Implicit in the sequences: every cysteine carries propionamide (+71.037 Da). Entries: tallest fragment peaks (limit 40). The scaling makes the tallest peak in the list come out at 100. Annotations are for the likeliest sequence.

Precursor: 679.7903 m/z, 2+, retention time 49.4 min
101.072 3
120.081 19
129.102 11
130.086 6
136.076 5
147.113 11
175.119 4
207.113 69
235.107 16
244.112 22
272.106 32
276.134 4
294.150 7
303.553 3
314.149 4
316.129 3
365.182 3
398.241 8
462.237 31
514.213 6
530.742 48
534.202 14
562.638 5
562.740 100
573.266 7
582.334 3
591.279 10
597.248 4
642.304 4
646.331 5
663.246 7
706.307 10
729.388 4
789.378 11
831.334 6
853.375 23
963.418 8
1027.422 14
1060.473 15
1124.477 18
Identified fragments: 147.113 is y1 +K; 294.150 is y2 +M[Oxidation]; 365.182 is y3 +A; 462.237 is y4 +P; 591.279 is y5 +E; 706.307 is y6 +D; 853.375 is y7 +F; 1027.422 is y8 +C; 514.213 is y8++; 1124.477 is y9 +P; 562.740 is y9++; 235.107 is b2 +SF; 129.102 is y1-H2O; 130.086 is y1-NH3; 398.241 is y4-CH4SO; 573.266 is y5-H2O; 642.304 is y6-CH4SO; 789.378 is y7-CH4SO; 963.418 is y8-CH4SO; 1060.473 is y9-CH4SO; 530.742 is y9-CH4SO++; 314.149 is b3-H2O; 207.113 is a2; 244.112 is int. PC-CO; 272.106 is int. PC; 534.202 is int. PCFD; 663.246 is int. PCFDE; 120.081 is Imm-F
Assignment: SFPCFDEPAM[Oxidation]K [99%]
Molecular formula: C60H87N13O19S2; Theoretical neutral mass: 1357.5683 Da; Share of listed intensity explained: 92%; Observed mass: 1357.566 Da

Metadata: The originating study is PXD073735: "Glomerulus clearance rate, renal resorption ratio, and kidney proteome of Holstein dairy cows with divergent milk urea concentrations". The sample was obtained from Bos taurus. The digesting enzyme was trypsin. Run on Q Exactive HF.